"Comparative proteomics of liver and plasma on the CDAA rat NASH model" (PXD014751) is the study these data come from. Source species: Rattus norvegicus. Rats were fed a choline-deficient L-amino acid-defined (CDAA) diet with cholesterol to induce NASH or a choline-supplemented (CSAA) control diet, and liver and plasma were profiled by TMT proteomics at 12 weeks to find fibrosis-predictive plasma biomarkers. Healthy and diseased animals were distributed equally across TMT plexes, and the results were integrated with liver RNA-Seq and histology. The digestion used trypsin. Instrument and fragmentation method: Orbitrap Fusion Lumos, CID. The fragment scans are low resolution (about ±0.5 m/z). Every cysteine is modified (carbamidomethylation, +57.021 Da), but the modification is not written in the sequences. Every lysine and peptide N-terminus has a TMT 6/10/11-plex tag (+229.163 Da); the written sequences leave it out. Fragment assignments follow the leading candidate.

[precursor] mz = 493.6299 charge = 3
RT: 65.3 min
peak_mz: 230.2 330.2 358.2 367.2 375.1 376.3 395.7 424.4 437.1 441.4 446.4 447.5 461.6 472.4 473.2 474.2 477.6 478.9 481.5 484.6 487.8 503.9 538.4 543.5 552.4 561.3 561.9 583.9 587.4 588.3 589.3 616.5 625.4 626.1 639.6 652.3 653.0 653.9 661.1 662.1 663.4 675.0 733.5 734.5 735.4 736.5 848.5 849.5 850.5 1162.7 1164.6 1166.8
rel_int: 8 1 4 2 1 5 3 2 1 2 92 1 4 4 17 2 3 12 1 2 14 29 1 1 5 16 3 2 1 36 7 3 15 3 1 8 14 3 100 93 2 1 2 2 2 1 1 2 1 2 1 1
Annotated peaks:
376.3,y1
733.5,y2
367.2,y2²⁺
395.7,y3²⁺
446.4,y4²⁺
503.9,y5²⁺
561.3,y6²⁺
473.2,b2
588.3,b3
487.8,precursor-H2O³⁺
474.2,b2 M+1
589.3,b3 M+1
Best hit: QDDTGKK
Match confidence: 0.99
PTMs: only the fixed ones; Calculated mass: 1477.8709 Da; Backbone bonds with an ion: 6 of 6; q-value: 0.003; Protein: Large ribosomal subunit protein uL3 (Rpl3, P21531); Residues: 138-144; Species: Rattus norvegicus; Measured neutral mass: 1477.868 Da; Specificity: one end was not made by the enzyme; Residues the ladder does not order: none